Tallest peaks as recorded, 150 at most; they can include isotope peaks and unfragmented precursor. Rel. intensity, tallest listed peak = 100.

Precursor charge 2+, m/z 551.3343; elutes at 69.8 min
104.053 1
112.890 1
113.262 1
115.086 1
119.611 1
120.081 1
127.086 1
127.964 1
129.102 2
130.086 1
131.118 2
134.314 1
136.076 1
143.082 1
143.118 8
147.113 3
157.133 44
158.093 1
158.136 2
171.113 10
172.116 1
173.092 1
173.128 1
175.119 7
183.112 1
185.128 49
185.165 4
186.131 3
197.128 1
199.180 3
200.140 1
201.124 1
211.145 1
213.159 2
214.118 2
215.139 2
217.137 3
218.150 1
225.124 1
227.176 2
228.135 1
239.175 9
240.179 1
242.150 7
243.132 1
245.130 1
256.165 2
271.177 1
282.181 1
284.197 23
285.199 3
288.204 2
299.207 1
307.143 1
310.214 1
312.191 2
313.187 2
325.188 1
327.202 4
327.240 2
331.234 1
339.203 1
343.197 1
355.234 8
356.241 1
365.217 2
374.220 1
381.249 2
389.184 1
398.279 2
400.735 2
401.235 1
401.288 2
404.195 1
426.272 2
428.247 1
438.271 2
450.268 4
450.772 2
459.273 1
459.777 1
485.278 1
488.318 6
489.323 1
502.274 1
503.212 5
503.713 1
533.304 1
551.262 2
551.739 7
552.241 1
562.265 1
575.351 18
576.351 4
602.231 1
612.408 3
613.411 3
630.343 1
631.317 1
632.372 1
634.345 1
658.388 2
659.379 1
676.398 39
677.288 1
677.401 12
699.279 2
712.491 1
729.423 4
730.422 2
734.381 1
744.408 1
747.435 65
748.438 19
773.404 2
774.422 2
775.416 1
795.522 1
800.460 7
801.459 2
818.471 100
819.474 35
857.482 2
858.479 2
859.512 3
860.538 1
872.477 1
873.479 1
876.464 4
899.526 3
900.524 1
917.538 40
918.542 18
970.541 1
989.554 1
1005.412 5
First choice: ALVAATSSLLR
Chance of being right: 0.99
Runners-up: none close
Modified residues: none
Explained intensity: 82%
Cleavages seen: 9 of 10
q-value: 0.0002
Protein match: RPE-retinal G protein-coupled receptor (RGR, P47804)
Protein positions: 69-79
Specificity: one end was not made by the enzyme
Peak identities:
ion	m/z
y8	818.471
y7	747.435
b2	185.128
a2	157.133
y9	917.538
y6	676.398
y8 13C	819.474
b3	284.197
y7 13C	748.438
y5	575.351
y9 13C	918.542
y6 13C	677.401
internal VA	171.113
internal VA-CO	143.118
b4	355.234
internal VAA	242.150
y8-H2O	800.460
y1	175.119
y4	488.318
y5 13C	576.351
y7-H2O	729.423
y9-H2O++	450.268
internal LV-CO	185.165
internal LL-CO	199.180
b3 13C	285.199
b2 13C	186.131
y9-H2O	899.526
y7-H2O++	365.217
internal LV	213.159
b5	426.272
y7-H2O 13C	730.422
y8-H2O 13C	801.459
internal LL	227.176
a4	327.240
y3	401.288
y2	288.204
a2 13C	158.136
y8-H2O++	400.735
y6-H2O	658.388
y9-H2O++ 13C	450.772
a5	398.279
y9-H2O 13C	900.524
y7++	374.220
y6-NH3	659.379
y8-H2O++ 13C	401.235
y9++	459.273
y4 13C	489.323
internal VAAT	343.197
internal AA	143.082
y2-NH3	271.177
internal AT	173.092
internal VA 13C	172.116
y9++ 13C	459.777
b4 13C	356.241
internal SL	201.124
internal SL-CO	173.128
y1-NH3	158.093
internal SL-H2O	183.112
internal AA-CO	115.086

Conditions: Taxon: Homo sapiens. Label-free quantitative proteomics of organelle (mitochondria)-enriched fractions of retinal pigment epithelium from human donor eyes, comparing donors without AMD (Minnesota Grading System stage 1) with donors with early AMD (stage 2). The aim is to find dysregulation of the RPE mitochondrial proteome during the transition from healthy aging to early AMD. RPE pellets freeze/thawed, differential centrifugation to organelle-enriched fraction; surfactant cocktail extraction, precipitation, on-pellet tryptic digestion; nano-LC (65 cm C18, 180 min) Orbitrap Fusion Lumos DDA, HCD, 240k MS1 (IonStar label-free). The digestion used trypsin. The instrument in this experiment was Orbitrap Fusion Lumos.